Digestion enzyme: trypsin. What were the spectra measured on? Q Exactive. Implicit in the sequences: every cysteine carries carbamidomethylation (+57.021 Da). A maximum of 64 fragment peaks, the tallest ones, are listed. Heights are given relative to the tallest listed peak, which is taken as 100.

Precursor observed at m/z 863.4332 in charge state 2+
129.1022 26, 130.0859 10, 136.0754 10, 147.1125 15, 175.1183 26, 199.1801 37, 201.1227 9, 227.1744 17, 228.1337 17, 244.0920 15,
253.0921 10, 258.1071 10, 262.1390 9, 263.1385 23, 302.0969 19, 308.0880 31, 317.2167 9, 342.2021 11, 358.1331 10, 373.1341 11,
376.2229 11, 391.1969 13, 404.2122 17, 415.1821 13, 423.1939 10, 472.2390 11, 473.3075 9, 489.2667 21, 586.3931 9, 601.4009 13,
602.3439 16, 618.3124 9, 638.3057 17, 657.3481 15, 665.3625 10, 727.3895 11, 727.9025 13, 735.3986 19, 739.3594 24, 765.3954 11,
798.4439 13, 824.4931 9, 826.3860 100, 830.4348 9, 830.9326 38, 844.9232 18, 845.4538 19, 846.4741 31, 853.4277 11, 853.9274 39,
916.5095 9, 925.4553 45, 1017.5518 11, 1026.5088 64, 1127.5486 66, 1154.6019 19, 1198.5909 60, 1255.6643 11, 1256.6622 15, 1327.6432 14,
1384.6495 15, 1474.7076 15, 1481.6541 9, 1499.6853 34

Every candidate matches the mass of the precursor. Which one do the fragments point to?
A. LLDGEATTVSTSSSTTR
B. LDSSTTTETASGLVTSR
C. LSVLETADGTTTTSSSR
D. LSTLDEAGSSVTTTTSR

Option: A; peptide: LLDGEATTVSTSSSTTR.

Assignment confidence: 0.99
Annotation: 175.12 [y_1], 638.31 [y_6], 739.36 [y_7], 826.39 [y_8], 925.46 [y_9], 1026.51 [y_10], 1127.55 [y_11], 1198.59 [y_12], 1327.64 [y_13], 1384.65 [y_14], 1499.69 [y_15], 227.17 [b_2], 342.20 [b_3], 1481.65 [y_15-H2O], 199.18 [a_2], 201.12 [int TV], 258.11 [int GEA], 302.10 [int DGE], 373.13 [int DGEA], 415.18 [int LDGE]